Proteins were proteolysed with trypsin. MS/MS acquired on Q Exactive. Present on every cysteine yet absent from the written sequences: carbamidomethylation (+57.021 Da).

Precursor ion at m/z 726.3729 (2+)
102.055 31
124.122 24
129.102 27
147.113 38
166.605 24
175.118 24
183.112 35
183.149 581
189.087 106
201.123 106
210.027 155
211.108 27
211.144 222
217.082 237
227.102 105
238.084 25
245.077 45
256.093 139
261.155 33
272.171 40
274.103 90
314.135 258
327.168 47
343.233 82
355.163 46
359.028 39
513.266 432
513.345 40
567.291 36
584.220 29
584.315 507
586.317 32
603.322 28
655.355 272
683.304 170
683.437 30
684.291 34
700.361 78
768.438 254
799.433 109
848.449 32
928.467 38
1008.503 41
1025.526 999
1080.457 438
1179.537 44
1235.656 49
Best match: SEPIPEVNDQPVK
Confidence: almost certain, 99%
Mods: none | Molecular formula: C63H102N16O23 | Theoretical neutral mass: 1450.7304 Da | Matched intensity: 41% | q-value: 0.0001 | Precursor neutral mass: 1450.731 Da
Annotated peaks:
ion	m/z
y1	147.11
y3	343.23
y5	586.32
y6	700.36
y7	799.43
y8	928.47
y9	1025.53
y9^2	513.27
y11	1235.66
b2	217.08
b3	314.14
y1-18	129.10
y9-17	1008.50
a2	189.09
imm E	102.06